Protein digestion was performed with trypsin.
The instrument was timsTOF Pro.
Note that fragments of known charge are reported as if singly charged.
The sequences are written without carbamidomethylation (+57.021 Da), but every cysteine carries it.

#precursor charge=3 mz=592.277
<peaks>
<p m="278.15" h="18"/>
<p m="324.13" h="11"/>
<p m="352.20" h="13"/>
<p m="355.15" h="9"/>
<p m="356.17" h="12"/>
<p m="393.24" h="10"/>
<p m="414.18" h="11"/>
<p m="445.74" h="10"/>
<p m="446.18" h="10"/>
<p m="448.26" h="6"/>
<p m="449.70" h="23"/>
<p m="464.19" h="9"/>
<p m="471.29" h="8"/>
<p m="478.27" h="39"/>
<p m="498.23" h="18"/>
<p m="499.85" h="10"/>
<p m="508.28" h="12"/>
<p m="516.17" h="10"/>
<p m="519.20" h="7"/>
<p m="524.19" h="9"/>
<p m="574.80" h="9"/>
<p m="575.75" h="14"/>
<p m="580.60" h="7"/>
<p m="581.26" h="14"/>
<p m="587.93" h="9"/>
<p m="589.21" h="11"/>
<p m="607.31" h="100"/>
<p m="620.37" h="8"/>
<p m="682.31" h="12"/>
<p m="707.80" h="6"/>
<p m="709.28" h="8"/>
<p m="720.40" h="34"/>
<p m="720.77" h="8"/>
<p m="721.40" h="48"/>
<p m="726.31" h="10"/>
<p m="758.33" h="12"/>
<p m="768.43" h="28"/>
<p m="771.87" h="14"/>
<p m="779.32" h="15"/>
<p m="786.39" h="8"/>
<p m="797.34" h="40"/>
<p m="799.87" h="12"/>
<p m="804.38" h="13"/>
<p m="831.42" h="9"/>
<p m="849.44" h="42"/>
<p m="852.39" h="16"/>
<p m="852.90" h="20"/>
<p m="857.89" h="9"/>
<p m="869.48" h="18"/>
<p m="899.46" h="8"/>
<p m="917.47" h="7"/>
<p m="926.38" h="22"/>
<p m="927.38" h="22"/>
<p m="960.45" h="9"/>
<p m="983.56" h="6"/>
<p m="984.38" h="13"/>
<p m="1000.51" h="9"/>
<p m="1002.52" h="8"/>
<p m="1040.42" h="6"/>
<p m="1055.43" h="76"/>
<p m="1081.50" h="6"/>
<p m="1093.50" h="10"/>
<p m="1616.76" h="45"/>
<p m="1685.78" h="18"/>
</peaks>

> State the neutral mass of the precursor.
Neutral mass = 3 × (m/z − 1.00728) = 1773.809 Da.

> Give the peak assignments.
internal-GEH = 324.13, b5-H2O = 464.19, y4 = 478.27, b10-H2O^2+ = 519.20, b11-H2O^2+ = 575.75, b6 = 581.26, y5 = 607.31, b7 = 682.31, y6 = 720.40, b8-H2O = 779.32, b8 = 797.34, y14-H2O^2+ = 799.87, y7-H2O = 831.42, y7 = 849.44, y15^2+ = 852.39, b9 = 926.38, b9 iso1 = 927.38, y8-H2O = 960.45, b10 = 1055.43, y9 = 1093.50, y14 = 1616.76, y15-H2O = 1685.78

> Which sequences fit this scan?
ASGEHVTDEEIESLMK - near certain